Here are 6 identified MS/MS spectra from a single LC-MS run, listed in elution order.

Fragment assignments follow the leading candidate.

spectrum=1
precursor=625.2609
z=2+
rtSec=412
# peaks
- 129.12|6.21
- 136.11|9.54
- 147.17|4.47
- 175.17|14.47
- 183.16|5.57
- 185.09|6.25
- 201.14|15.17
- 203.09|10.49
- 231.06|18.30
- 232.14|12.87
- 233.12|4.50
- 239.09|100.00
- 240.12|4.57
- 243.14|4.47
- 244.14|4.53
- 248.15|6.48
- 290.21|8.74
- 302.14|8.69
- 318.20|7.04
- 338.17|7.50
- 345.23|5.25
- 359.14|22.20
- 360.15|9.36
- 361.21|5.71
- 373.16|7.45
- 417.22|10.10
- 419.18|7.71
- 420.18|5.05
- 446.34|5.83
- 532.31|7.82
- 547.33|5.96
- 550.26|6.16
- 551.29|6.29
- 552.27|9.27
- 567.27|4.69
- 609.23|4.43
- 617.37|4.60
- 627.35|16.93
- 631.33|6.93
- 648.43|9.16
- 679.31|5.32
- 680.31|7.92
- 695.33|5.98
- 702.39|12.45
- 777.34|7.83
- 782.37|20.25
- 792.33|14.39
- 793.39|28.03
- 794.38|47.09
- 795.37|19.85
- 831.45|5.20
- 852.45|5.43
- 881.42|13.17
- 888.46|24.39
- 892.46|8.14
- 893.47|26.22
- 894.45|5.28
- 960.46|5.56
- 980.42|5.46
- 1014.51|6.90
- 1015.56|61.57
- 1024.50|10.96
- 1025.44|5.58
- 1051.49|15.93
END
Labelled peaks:
175.17,y1
290.21,y2
419.18,y3
550.26,y4
792.33,y6
446.34,y7^2+
231.06,b2
359.14,b3
831.45,b7
960.46,b8
532.31,y4-H2O
203.09,a2
ID: DDQVNQMEDR
Certainty: 90%
Formula: C47H76N16O22S | From protein: Signal recognition particle 54 kDa protein (srp54, A9A214)

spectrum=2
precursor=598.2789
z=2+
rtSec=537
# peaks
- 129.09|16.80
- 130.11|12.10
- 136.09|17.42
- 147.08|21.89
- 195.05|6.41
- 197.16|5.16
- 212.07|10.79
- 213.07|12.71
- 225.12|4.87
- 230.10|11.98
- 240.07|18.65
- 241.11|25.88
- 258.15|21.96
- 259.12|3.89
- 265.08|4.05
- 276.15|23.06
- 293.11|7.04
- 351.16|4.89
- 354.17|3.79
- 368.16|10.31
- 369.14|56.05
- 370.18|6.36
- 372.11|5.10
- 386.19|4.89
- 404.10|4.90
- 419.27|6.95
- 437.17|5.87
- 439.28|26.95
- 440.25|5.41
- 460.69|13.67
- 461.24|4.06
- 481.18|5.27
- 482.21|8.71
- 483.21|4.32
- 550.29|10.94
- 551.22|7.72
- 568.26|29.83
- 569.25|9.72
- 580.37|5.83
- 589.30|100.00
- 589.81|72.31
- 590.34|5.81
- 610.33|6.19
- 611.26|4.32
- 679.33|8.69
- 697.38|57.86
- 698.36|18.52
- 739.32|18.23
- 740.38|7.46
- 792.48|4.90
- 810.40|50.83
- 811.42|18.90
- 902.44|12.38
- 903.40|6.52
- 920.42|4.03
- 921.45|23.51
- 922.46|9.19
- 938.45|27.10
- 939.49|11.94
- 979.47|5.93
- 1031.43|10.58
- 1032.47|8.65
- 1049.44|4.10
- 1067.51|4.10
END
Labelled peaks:
147.08,y1
276.15,y2
439.28,y3
568.26,y4
697.38,y5
810.40,y6
938.45,y7
1067.51,y8
258.15,b2
386.19,b3
129.09,y1-H2O
550.29,y4-H2O
679.33,y5-H2O
792.48,y6-H2O
921.45,y7-NH3
240.07,b2-H2O
241.11,b2-NH3
368.16,b3-H2O
369.14,b3-NH3
481.18,b4-H2O
482.21,b4-NH3
610.33,b5-H2O
739.32,b6-H2O
902.44,b7-H2O
1031.43,b8-H2O
230.10,a2
589.30,precursor-H2O^2+
136.09,imm Y
370.18,b3-NH3 iso1
440.25,y3 iso1
569.25,y4 iso1
698.36,y5 iso1
811.42,y6 iso1
922.46,y7-NH3 iso1
939.49,y7 iso1
ID: QEQLEEYEK
Certainty: 99%
Formula: C51H78N12O21 | From protein: Trans-sialidase (Nmar_0559, A9A242)

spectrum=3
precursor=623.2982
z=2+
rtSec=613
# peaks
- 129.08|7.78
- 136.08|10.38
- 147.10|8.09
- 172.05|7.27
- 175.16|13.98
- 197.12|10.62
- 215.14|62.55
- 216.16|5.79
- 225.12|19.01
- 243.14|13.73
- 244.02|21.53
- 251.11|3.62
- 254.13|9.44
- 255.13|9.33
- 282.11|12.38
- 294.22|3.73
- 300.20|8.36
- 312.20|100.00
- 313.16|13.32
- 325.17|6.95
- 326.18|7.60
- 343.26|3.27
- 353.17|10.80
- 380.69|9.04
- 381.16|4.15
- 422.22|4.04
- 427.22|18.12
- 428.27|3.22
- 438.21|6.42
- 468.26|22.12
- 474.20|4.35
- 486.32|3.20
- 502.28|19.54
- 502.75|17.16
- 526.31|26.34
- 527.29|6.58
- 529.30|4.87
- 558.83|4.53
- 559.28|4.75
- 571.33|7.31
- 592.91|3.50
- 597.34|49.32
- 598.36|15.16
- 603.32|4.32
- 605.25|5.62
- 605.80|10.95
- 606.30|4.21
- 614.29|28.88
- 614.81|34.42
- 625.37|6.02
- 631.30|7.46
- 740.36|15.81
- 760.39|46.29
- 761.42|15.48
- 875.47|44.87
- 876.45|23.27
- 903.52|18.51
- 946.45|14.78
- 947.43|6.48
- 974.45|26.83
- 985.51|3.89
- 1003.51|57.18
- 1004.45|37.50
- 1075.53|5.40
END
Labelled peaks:
175.16,y1
312.20,y2
427.22,y3
526.31,y4
597.34,y5
760.39,y6
380.69,y6^2+
875.47,y7
438.21,y7^2+
946.45,y8
1003.51,y9
502.28,y9^2+
558.83,y10^2+
243.14,b2
300.20,b3
486.32,b5
294.22,y2-H2O
985.51,y9-H2O
225.12,b2-H2O
282.11,b3-H2O
353.17,b4-H2O
468.26,b5-H2O
631.30,b6-H2O
215.14,a2
343.26,a4
614.29,precursor-H2O^2+
136.08,imm Y
428.27,y3 iso1
527.29,y4 iso1
598.36,y5 iso1
761.42,y6 iso1
876.45,y7 iso1
947.43,y8 iso1
1004.45,y9 iso1
ID: ELGADYAVDHR
Certainty: 99%
Formula: C53H80N16O19 | From protein: Alcohol dehydrogenase zinc-binding domain protein (Nmar_1622, A9A640)

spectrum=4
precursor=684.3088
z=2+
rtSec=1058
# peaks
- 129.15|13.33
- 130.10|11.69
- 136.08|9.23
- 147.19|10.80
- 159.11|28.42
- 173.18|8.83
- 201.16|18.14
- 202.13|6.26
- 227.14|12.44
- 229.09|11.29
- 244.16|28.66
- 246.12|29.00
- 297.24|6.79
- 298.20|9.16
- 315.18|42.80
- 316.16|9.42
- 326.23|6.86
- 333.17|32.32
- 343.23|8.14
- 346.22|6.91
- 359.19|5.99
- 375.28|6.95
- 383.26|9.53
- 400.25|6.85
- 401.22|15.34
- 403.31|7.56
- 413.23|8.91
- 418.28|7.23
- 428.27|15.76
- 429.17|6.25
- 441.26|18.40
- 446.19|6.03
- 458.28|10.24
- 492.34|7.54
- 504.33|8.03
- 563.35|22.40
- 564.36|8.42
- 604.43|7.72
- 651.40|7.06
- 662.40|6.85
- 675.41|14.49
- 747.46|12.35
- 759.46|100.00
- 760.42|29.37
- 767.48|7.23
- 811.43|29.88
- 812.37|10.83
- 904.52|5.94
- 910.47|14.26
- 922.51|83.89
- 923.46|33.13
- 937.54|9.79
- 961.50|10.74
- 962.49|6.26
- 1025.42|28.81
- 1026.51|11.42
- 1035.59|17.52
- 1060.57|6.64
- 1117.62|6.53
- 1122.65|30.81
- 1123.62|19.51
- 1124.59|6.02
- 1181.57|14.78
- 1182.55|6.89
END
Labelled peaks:
147.19,y1
346.22,y3
403.31,y4
504.33,y5
651.40,y6
811.43,y7
910.47,y8
1025.42,y9
1181.57,y11
244.16,b2
343.23,b3
458.28,b4
129.15,y1-H2O
227.14,b2-NH3
441.26,b4-NH3
315.18,a3
675.41,precursor-H2O^2+
812.37,y7 iso1
1026.51,y9 iso1
1182.55,y11 iso1
ID: WGVDVC[+57.0215]M[+15.9949]TGAQK
Certainty: 99%
Formula: C57H90N16O19S2 | From protein: Serine--pyruvate transaminase (Nmar_1731, A9A2V0)

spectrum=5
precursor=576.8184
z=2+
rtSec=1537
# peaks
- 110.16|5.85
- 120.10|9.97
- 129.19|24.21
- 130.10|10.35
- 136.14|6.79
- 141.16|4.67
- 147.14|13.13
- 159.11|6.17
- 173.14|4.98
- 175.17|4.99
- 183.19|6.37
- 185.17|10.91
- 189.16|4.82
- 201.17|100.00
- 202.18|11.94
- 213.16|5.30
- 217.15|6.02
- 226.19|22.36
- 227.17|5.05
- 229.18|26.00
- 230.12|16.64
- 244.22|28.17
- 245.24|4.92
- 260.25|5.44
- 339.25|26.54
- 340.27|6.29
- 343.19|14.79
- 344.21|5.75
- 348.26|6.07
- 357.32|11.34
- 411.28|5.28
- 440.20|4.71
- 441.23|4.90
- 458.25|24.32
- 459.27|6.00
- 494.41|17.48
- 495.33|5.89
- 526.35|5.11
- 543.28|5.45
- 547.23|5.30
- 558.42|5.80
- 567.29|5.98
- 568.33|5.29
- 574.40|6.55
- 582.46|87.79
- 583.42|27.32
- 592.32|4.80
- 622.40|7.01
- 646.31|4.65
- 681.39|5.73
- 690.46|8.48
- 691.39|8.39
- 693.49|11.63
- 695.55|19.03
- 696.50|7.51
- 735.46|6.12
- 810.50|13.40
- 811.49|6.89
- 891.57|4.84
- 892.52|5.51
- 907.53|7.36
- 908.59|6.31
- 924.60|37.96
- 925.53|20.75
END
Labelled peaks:
147.14,y1
244.22,y2
357.32,y3
582.46,y5
695.55,y6
348.26,y6^2+
810.50,y7
924.60,y8
229.18,b2
343.19,b3
458.25,b4
129.19,y1-H2O
226.19,y2-H2O
339.25,y3-H2O
907.53,y8-NH3
440.20,b4-H2O
441.23,b4-NH3
891.57,b8-H2O
892.52,b8-NH3
201.17,a2
459.27,b4 iso1
583.42,y5 iso1
696.50,y6 iso1
811.49,y7 iso1
925.53,y8 iso1
ID: DINDIPQLPK
Certainty: 99%
Formula: C51H85N13O17 | From protein: Ribosomal RNA large subunit methyltransferase N (rlmN, A9A3L9)

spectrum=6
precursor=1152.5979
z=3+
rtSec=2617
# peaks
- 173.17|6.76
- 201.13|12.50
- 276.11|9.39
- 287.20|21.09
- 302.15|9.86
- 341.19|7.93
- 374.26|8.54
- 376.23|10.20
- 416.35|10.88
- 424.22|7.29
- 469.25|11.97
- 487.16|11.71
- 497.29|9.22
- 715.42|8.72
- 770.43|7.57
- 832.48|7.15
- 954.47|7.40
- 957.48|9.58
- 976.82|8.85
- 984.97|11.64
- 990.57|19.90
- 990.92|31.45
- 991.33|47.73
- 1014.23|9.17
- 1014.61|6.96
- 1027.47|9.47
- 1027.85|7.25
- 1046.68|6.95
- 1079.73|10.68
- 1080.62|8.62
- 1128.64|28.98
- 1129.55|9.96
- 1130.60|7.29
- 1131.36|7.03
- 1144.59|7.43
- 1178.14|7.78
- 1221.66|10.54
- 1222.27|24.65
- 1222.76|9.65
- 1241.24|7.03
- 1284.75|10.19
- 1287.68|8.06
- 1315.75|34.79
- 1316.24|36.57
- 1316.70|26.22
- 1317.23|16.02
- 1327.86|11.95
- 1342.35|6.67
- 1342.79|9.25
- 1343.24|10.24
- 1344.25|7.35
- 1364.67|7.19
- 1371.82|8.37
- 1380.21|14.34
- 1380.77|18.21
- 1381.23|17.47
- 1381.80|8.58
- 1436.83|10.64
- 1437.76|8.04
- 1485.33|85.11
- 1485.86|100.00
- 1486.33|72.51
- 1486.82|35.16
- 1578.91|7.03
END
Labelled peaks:
416.35,y3
1128.64,y10
1327.86,y12
957.48,y18^2+
1014.23,y19^2+
1178.14,y22^2+
1221.66,y23^2+
1315.75,y25^2+
1380.21,y26^2+
1436.83,y27^2+
1485.33,y28^2+
990.92,y28^3+
201.13,b2
302.15,b3
487.16,b5
715.42,b14^2+
341.19,b4-H2O
469.25,b5-H2O
173.17,a2
1129.55,y10 iso1
ID: SITGQPLEGMSTNLISVTEAVAKPDSSNPDLKR
Certainty: 90%
Formula: C146H247N41O53S | From protein: Uncharacterized protein (Nmar_0999, A9A3G3)

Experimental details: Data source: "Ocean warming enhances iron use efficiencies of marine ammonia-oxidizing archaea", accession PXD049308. The sample comes from Nitrosopumilus maritimus SCM1. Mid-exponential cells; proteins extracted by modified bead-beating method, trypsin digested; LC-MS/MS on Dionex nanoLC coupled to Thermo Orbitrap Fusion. Sample conditions: strain: SCM1; material: whole cells; medium: trace metal clean medium with 1 mM ammonia. The digesting enzyme was trypsin. MS used: Orbitrap Fusion. Expect fragment mass errors of up to 0.5 m/z.